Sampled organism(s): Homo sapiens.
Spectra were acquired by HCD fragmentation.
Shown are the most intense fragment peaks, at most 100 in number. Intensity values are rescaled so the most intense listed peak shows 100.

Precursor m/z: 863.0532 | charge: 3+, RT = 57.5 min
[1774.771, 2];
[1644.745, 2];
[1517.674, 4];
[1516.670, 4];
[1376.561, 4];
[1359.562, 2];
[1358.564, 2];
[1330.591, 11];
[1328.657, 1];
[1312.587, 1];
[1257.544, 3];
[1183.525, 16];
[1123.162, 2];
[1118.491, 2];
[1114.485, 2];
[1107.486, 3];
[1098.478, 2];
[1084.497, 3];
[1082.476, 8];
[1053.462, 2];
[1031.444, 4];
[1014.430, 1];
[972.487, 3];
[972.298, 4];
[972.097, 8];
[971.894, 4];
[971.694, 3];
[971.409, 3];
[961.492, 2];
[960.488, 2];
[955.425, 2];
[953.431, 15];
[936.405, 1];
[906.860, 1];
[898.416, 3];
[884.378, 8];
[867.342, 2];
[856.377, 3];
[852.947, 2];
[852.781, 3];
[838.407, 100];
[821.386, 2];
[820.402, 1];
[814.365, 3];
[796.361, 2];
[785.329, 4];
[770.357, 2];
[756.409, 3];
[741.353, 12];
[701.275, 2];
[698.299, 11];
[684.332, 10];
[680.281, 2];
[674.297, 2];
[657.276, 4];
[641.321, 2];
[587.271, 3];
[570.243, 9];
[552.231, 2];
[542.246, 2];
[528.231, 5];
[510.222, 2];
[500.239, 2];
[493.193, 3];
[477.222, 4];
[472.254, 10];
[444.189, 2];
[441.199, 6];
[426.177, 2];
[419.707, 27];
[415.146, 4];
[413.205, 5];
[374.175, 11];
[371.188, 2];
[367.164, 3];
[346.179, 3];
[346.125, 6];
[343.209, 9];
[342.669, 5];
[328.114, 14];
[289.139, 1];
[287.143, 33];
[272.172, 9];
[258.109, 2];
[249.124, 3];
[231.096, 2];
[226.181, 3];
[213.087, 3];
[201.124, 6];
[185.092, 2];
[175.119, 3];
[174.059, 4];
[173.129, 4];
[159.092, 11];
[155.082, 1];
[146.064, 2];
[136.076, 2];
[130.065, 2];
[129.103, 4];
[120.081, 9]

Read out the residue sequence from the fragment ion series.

Precursor neutral mass is 2586.138 Da (m/z 863.0532, charge state 3+).

y series (read from the C-terminus; start 19.018, water plus a proton):
y1 175.119: +156.101 = R
y2 272.172: +97.053 = P
y3 343.209: +71.037 = A
y4 472.254: +129.045 = E
y6 684.332: +212.078 = a gap that fits D + P (order open)
y7 741.353: +57.021 = G
y8 838.407: +97.054 = P
y9 953.431: +115.024 = D
y10 1082.476: +129.045 = E
y11 1183.525: +101.049 = T
y12 1330.591: +147.066 = F
y13 1516.670: +186.079 = W
y14 1644.745: +128.075 = Q
Delta mass, final y ion to intact peptide (MH+): 942.40 = unidentified residues

Beginning at a proton (1.007), read the b ions from the N-terminus:
b1 174.059: +173.052 = M with the terminal +42.01
b2 287.143: +113.084 = L/I
b3 374.175: +87.032 = S
b ion 701.275: +327.100 = unidentified residues
b ion 814.365: +113.090 = L/I
b ion 1257.544: +443.179 = unidentified residues

Across the two ladders, b 814.365 to the complement of y 1644.745: 129.04 = E

Putting the steps together: [+42.0106]-MLS{327.100}LEQWFTEDPG{212.078}EAPR. This is not a full sequence. Each L may be isoleucine.

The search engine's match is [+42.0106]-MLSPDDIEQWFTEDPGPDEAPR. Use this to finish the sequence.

The gap of 327.100 is PDD, calculated 327.107.
The gap of 212.078 is PD, calculated 212.080.
Whole peptide: calculated 2586.122 Da, measured 2586.138.

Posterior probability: 99%
Annotated peaks: 175.119 = y1, 272.172 = y2, 343.209 = y3, 472.254 = y4, 684.332 = y6, 342.669 = y6++, 741.353 = y7, 838.407 = y8, 419.707 = y8++, 953.431 = y9, 477.222 = y9++, 1082.476 = y10, 1183.525 = y11, 1330.591 = y12, 1516.670 = y13, 1644.745 = y14, 1107.486 = y19++, 174.059 = b1, 287.143 = b2, 374.175 = b3, 701.275 = b6, 814.365 = b7, 1257.544 = b10, 820.402 = y8-H2O, 821.386 = y8-NH3, 936.405 = y9-NH3, 1312.587 = y12-H2O, 1098.478 = y19-H2O++, 796.361 = b7-H2O, 1053.462 = b9-H2O, 146.064 = a1, 346.179 = a3, 155.082 = PG internal, 173.129 = LS-CO internal, 185.092 = SP internal, 201.124 = LS internal, 213.087 = PD internal, 231.096 = TE internal, 249.124 = FT internal, 258.109 = EQ internal, 328.114 = PDD internal, 346.125 = TED internal, 367.164 = DPGP internal, 413.205 = LSPD internal, 415.146 = SPDD internal, 426.177 = EQW-H2O internal, 441.199 = PDDI internal, 444.189 = EQW internal, 493.193 = FTED internal, 510.222 = PDEAP internal, 570.243 = PDDIE internal, 698.299 = PDDIEQ internal, 120.081 = immonium F, 159.092 = immonium W, 1517.674 = y13 M+1